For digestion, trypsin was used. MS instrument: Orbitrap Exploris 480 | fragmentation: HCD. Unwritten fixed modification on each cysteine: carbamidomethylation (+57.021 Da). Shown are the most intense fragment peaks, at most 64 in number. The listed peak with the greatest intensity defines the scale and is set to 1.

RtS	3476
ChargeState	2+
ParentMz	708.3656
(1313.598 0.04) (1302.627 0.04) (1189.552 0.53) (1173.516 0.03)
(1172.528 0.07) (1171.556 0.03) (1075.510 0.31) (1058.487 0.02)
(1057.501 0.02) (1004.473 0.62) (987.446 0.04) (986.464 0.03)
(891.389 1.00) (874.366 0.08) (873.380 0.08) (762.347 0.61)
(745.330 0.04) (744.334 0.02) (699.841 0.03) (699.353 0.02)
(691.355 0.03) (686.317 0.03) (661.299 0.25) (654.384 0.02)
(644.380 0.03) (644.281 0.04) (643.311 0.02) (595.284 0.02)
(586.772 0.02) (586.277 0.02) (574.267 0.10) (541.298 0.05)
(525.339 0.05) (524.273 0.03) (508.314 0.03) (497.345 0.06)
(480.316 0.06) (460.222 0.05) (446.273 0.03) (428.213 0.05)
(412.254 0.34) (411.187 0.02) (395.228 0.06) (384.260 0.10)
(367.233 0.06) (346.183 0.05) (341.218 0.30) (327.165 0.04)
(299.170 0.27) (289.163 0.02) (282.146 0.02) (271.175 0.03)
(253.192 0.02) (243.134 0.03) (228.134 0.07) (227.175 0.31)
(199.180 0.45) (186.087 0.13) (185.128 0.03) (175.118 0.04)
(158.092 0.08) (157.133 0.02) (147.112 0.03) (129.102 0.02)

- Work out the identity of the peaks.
  157.133 → AL-28 internal
158.092 → y1-17
175.118 → y1
185.128 → AL internal
186.087 → NA internal
199.180 → a2
227.175 → b2
228.134 → LN internal
243.134 → LE internal
289.163 → y2
299.170 → LNA internal
341.218 → b3
346.183 → y3
384.260 → a4
395.228 → b4-17
412.254 → b4
428.213 → NALE internal
460.222 → y4
497.345 → a5
508.314 → b5-17
525.339 → b5
574.267 → y5
586.277 → y11-18^2
586.772 → y11-17^2
595.284 → y11^2
643.311 → y12-17^2
654.384 → b6
661.299 → y6
699.353 → precursor-18^2
744.334 → y7-18
762.347 → y7
873.380 → y8-18
874.366 → y8-17
891.389 → y8
986.464 → y9-18
987.446 → y9-17
1004.473 → y9
1057.501 → y10-18
1058.487 → y10-17
1075.510 → y10
1172.528 → y11-17
1189.552 → y11
1302.627 → y12

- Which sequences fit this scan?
  ILNALETSNNGNR
Confidence: very strong, 99%
Other possibilities: none

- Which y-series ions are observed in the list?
  y1, y2, y3, y4, y5, y6, y7, y8, y9, y10, y11 and y12.

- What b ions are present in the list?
  b2, b3, b4, b5 and b6.

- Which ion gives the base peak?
  Ion y8 is the peak at m/z 891.389: the last 8 residues (ETSNNGNR), charge 1+.

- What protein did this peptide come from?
  ATP synthase subunit beta (atpD, Q1MAZ2, Rhizobium johnstonii), residues 34 to 46 (other genes whose proteins hold it: 1).